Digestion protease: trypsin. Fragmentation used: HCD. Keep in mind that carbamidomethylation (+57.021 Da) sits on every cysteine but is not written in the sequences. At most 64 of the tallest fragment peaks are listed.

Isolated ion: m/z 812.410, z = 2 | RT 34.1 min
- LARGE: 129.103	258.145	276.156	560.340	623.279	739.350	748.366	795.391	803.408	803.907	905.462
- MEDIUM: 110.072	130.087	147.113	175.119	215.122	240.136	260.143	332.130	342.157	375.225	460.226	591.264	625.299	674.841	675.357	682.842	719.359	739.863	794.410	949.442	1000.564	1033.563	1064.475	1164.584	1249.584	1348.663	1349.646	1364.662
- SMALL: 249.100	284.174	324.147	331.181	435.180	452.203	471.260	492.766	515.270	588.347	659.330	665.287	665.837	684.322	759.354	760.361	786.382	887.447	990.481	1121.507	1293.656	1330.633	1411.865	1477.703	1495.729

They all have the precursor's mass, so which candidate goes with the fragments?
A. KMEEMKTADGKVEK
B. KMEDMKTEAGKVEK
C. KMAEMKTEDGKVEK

C, peptide KMAEMKTEDGKVEK.

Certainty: very strong
Fragment annotation: 147.11 -> y1 +K, 276.16 -> y2 +E, 375.23 -> y3 +V, 560.34 -> y5 +GK, 675.36 -> y6 +D, 905.46 -> y8 +TE, 1033.56 -> y9 +K, 1164.58 -> y10 +M, 1293.66 -> y11 +E, 1364.66 -> y12 +A, 682.84 -> y12 2+, 1495.73 -> y13 +M, 748.37 -> y13 2+, 260.14 -> b2 +KM, 331.18 -> b3 +A, 460.23 -> b4 +E, 591.26 -> b5 +M, 719.36 -> b6 +K, 949.44 -> b8 +TE, 1064.48 -> b9 +D, 1121.51 -> b10 +G, 1249.58 -> b11 +K, 625.30 -> b11 2+, 1348.66 -> b12 +V, 674.84 -> b12 2+, 1477.70 -> b13 +E, 739.35 -> b13 2+, 129.10 -> y1-H2O, 130.09 -> y1-NH3, 258.15 -> y2-H2O, 887.45 -> y8-H2O, 1330.63 -> b12-H2O, 665.84 -> b12-H2O 2+, 803.41 -> prec-H2O 2+, 803.91 -> prec-NH3 2+, 332.13 -> int. MAE